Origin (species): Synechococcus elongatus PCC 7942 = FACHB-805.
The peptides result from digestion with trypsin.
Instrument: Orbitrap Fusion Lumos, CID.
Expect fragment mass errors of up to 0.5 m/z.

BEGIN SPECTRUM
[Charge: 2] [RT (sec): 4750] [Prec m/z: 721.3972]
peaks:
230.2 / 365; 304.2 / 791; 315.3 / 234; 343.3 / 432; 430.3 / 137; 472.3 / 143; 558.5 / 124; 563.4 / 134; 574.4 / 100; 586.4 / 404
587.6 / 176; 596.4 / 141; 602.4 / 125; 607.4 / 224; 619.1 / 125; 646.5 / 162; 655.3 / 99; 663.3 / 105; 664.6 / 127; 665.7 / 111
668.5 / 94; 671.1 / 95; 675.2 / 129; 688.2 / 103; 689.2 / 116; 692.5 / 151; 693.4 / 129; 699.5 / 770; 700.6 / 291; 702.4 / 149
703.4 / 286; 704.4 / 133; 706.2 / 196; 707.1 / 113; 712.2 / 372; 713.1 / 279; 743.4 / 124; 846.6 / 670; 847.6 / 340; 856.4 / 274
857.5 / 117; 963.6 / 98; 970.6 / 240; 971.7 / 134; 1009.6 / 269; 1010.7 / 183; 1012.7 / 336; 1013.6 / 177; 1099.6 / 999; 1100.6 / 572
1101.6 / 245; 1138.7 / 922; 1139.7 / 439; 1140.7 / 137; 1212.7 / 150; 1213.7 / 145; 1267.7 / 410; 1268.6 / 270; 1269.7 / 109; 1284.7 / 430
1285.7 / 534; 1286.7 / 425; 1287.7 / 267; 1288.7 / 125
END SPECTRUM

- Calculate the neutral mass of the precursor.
  It comes to 1440.780 Da, via (m/z − 1.00728) × 2.

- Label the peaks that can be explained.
  y2 304.2, y4 596.4, y5 743.4, y6 856.4, y8 1012.7, y9 1099.6, b1 343.3, b2 430.3, b4 586.4, b5 699.5, b6 846.6, b7 1009.6, b8 1138.7, b9 1267.7, a1 315.3, a4 558.5, prec-H2O 2+ 712.2, b4 13C 587.6, b5 13C 700.6, b6 13C 847.6, y6 13C 857.5, b7 13C 1010.7, y8 13C 1013.6, y9 13C 1100.6, b8 13C 1139.7, b9 13C 1268.6

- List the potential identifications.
  #1 (tmt)-ISGVLFYEER: 0.99

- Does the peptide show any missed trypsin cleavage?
  No, none.